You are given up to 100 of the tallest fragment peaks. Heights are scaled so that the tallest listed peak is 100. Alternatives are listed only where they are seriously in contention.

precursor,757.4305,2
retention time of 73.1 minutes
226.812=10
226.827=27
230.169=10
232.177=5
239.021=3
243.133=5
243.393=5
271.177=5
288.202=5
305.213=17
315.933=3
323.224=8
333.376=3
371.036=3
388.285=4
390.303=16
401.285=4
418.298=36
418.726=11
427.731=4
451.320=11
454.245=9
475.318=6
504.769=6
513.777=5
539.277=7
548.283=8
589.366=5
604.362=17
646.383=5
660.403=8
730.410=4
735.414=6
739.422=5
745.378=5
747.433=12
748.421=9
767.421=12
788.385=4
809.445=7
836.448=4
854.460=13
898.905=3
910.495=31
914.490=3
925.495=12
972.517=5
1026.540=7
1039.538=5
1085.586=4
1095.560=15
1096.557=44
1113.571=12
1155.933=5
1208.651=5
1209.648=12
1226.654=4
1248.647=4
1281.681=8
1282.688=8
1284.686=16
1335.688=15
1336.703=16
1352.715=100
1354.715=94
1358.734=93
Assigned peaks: y(2) +LR 288.202, y(3) +L 401.285, y(5) +TS 589.366, y(6) +A 660.403, y(7) +S 747.433, y(8) +Y 910.495, y(9) +E 1039.538, y(10) +G 1096.557, b(1) +[+304.2071]-L 418.298, b(2) +G 475.318, b(3) +E 604.362, b(4) +Y 767.421, b(5) +S 854.460, b(6) +A 925.495, b(7) +T 1026.540, b(8) +S 1113.571, b(9) +L 1226.654, y(2)-NH3 271.177, y(7)-NH3 730.410, b(5)-H2O 836.448, b(8)-H2O 1095.560, b(9)-H2O 1208.651, a(1) 390.303, parent-H2O++ 748.421, intact tag 305.213
Matches:
#1 [+304.2071]-LGEYSATSLLR - 99%
Mods: a TMTpro tag on the N-terminus
Calculated monoisotopic mass: 1512.8472 Da
Error: -0.5 ppm
Bond coverage: 9 of 10
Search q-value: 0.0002
Observed mass: 1512.846 Da
Order taken from the database: L10-R11

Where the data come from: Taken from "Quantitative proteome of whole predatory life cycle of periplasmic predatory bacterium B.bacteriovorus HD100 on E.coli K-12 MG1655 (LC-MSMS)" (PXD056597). Organism of origin: Bdellovibrio bacteriovorus HD100. Conditions of this sample: strain: HD100 and K-12 MG1655; material: cell pellet; genotype: wild type; medium: Ca/HEPES buffer. Digest: trypsin. The mass spectrometer was Orbitrap Fusion Lumos.